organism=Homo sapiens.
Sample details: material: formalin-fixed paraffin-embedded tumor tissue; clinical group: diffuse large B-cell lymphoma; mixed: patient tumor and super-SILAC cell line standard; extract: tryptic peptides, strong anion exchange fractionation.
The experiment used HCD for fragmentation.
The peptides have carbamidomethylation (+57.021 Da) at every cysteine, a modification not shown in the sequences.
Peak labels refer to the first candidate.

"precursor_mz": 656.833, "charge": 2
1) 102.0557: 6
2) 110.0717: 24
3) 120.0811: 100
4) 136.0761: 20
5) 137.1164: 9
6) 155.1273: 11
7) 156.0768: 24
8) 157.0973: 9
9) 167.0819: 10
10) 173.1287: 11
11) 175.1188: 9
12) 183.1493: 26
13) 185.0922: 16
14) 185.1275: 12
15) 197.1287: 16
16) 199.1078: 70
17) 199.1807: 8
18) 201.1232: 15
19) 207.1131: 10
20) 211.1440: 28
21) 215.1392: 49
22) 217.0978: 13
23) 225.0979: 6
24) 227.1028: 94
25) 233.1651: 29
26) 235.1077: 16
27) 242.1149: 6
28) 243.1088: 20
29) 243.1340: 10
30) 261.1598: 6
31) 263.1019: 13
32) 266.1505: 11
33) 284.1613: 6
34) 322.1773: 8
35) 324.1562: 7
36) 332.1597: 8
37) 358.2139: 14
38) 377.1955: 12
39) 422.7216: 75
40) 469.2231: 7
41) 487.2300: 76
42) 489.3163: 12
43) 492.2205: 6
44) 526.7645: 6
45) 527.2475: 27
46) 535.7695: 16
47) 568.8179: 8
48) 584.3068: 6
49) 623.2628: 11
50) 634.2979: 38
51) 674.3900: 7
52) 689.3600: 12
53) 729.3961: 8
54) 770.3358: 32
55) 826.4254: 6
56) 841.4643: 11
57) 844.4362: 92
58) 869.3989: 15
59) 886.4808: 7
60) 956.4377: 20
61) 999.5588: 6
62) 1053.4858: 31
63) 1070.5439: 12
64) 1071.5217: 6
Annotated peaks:
m/z 156.0768: y1 +H
m/z 243.1088: y2 +S
m/z 487.2300: y4 +PF
m/z 634.2979: y5 +F
m/z 844.4362: y7 +PL
m/z 422.7216: y7++
m/z 535.7695: y9++ +PE
m/z 243.1340: b2 +EL
m/z 225.0979: y2-H2O
m/z 469.2231: y4-H2O
m/z 526.7645: y9-H2O++
m/z 322.1773: b3-H2O
m/z 102.0557: a1
m/z 215.1392: a2
m/z 183.1493: LP-CO internal
m/z 199.1078: PE-CO internal
m/z 207.1131: FS-CO internal
m/z 211.1440: LP internal
m/z 217.0978: FS-H2O internal
m/z 227.1028: PE internal
m/z 233.1651: LF-CO internal
m/z 235.1077: FS internal
m/z 261.1598: LF internal
m/z 324.1562: PEP internal
m/z 332.1597: PFS internal
m/z 358.2139: PLF internal
m/z 584.3068: PEPLF internal
m/z 110.0717: imm(H)
m/z 120.0811: imm(F)
Interpretation: ELPEPLFPFSH
Estimated confidence: almost certain
Elemental formula: C64H89N13O17; Calculated monoisotopic mass: 1311.6499 Da; Matched intensity: 67%; Backbone bonds with an ion: 6 of 10; Taxon: Homo sapiens; Measured neutral mass: 1311.651 Da